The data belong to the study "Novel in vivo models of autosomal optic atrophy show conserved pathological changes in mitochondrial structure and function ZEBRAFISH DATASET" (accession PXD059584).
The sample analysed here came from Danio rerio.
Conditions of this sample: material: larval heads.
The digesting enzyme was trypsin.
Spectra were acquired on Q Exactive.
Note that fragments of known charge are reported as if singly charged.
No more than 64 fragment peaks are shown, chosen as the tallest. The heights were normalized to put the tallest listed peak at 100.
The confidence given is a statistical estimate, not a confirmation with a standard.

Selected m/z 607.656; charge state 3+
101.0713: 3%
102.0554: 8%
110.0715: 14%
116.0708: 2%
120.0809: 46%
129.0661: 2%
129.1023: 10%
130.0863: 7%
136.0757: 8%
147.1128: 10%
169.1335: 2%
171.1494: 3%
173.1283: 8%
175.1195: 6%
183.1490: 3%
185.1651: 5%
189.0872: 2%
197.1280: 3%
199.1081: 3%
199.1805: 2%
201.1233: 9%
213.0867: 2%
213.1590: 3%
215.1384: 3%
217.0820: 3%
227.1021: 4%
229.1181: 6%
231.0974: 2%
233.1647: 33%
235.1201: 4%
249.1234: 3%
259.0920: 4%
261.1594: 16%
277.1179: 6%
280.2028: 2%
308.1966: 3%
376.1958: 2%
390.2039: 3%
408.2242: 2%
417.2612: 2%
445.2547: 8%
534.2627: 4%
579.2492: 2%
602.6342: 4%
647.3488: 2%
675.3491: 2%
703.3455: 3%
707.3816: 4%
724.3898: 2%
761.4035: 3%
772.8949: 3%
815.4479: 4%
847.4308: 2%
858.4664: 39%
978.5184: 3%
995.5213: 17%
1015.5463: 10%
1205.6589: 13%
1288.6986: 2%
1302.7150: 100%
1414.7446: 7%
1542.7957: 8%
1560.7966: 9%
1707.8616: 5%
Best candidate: LFEEPPIHPTAVVSER
How sure: firm
Runners-up: n/a
Calculated mass: 1819.9468 Da
Cleavages seen: 9 of 15
Source protein: Translation initiation factor eIF2B subunit gamma (eif2b3, Q7ZTY5)
Residues: 335-350
Organism: Danio rerio
Measured neutral mass: 1819.946 Da
Residues whose order the peaks leave open: P6-I7, T10-E15
Marked peaks:
1302.7150  y12
120.0809  imm. F
858.4664  y8
233.1647  a2
995.5213  y9
261.1594  b2
110.0715  imm. H
1205.6589  y11
1560.7966  y14
102.0554  imm. E
1542.7957  y14-H2O
445.2547  PPIH internal
1414.7446  y13-NH3
277.1179  FE internal
175.1195  y1
1707.8616  y15
259.0920  EE internal
235.1201  HP internal
227.1021  EP internal
707.3816  y13-H2O^2+
249.1234  FE-CO internal
308.1966  PPI internal
761.4035  y7
199.1081  PT internal
390.2039  b3
217.0820  SE internal
189.0872  SE-CO internal
231.0974  EE-CO internal